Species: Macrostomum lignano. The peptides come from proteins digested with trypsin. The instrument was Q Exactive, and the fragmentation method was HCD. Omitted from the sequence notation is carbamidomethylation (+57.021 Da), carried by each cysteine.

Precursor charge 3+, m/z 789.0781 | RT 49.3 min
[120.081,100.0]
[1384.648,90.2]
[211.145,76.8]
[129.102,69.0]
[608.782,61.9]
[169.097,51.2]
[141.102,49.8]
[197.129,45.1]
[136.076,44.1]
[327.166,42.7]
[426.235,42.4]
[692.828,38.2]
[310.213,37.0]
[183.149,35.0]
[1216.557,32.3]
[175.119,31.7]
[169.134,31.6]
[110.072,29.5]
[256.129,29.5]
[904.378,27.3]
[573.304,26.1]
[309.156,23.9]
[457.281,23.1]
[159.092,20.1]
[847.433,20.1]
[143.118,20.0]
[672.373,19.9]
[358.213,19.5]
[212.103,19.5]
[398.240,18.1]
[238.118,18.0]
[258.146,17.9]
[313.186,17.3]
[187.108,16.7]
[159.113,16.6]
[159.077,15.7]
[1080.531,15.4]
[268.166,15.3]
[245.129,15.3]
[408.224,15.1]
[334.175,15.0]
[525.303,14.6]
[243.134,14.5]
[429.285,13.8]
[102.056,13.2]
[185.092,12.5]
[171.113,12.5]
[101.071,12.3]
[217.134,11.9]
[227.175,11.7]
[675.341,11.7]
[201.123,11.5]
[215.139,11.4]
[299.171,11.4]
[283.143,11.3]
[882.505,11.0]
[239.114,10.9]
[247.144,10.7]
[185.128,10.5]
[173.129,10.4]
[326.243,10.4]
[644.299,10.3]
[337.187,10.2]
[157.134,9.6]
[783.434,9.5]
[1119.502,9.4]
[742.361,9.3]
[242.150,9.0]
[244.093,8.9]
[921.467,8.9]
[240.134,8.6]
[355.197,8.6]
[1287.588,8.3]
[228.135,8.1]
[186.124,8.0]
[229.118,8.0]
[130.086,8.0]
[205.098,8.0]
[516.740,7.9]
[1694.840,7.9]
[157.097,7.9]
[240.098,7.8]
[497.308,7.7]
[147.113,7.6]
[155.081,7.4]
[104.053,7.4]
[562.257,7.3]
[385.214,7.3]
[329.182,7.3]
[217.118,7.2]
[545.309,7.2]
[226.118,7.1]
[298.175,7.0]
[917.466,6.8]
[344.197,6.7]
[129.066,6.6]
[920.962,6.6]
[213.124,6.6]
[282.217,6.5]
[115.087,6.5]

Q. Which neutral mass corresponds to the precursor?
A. The neutral mass is 2364.212 Da, from (m/z − 1.00728) × 3.

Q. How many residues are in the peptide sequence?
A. Number of residues: 21.

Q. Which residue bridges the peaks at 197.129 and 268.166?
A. Peak-to-peak difference 71.037; matches alanine (A), residue mass 71.037.

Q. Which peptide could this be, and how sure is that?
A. VPASAVFPLVPAPSKGCYYWR
Assignment confidence: 99%

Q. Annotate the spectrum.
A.
* 175.119 = y1
* 904.378 = y6
* 516.740 = y7^2
* 1119.502 = y8
* 1216.557 = y9
* 608.782 = y9^2
* 1287.588 = y10
* 644.299 = y10^2
* 1384.648 = y11
* 692.828 = y11^2
* 742.361 = y12^2
* 847.433 = y14^2
* 920.962 = y15^2
* 197.129 = b2
* 268.166 = b3
* 355.197 = b4
* 426.235 = b5
* 525.303 = b6
* 672.373 = b7
* 882.505 = b9
* 337.187 = b4-H2O
* 408.224 = b5-H2O
* 169.134 = a2
* 398.240 = a5
* 497.308 = a6
* 238.118 = int(PAS-H2O)
* 240.134 = int(SAV-H2O)
* 256.129 = int(PAS)
* 258.146 = int(SAV)
* 310.213 = int(PLV)
* 313.186 = int(PSK)
* 327.166 = int(PASA)
* 329.182 = int(ASAV)
* 344.197 = int(VFP)
* 358.213 = int(FPL)
* 457.281 = int(VFPL)
* 573.304 = int(PASAVF)
* 120.081 = imm(F)
* 136.076 = imm(Y)
* 159.092 = imm(W)
* 921.467 = y15^2+i